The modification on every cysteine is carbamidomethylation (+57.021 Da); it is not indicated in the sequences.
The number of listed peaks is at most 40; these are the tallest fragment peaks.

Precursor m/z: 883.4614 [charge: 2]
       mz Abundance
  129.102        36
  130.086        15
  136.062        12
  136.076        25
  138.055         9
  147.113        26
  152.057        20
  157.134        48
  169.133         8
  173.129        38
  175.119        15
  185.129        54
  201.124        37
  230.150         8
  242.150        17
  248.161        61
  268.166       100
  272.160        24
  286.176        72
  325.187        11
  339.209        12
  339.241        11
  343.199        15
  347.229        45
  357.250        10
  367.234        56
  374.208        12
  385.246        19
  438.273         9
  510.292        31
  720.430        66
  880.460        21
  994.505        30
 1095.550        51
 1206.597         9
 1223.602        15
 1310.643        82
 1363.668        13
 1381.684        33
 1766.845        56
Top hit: AITVASQTNCPLYVTK (secure, 99%)
Mods: only the fixed ones; Elemental formula: C77H128N20O25S; Share of listed intensity explained: 84%; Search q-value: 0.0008; Source protein: Dihydropyrimidinase-related protein 3 (Dpysl3, Q62188); Position in protein: 239-254; Protein's organism: Mus musculus; Precursor neutral mass: 1764.908 Da; Order taken from the database: A1-I2, P11-L12
Fragment matches: y(1) = 147.113, y(2) = 248.161, y(3) = 347.229, y(4) = 510.292, y(6) = 720.430, y(7) = 880.460, y(8) = 994.505, y(9) = 1095.550, y(10) = 1223.602, y(11) = 1310.643, y(12) = 1381.684, b(2) = 185.129, b(3) = 286.176, b(4) = 385.246, y(1)-H2O = 129.102, y(1)-NH3 = 130.086, y(2)-H2O = 230.150, y(12)-H2O = 1363.668, b(3)-H2O = 268.166, b(4)-H2O = 367.234, b(5)-H2O = 438.273, a(2) = 157.134, a(4) = 357.250, internal TV-CO = 173.129, internal TV = 201.124, internal TVA = 272.160, internal PLY = 374.208, immonium Y = 136.076

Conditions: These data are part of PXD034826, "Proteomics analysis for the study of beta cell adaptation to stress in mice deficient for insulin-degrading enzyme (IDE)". Species of origin: Mus musculus. Conditions of this sample: strain: NOD; material: pancreatic islets. Cleaved with trypsin. Instrument of acquisition: timsTOF. Fragment peaks have been charge-reduced to 1+ wherever their charge could be determined.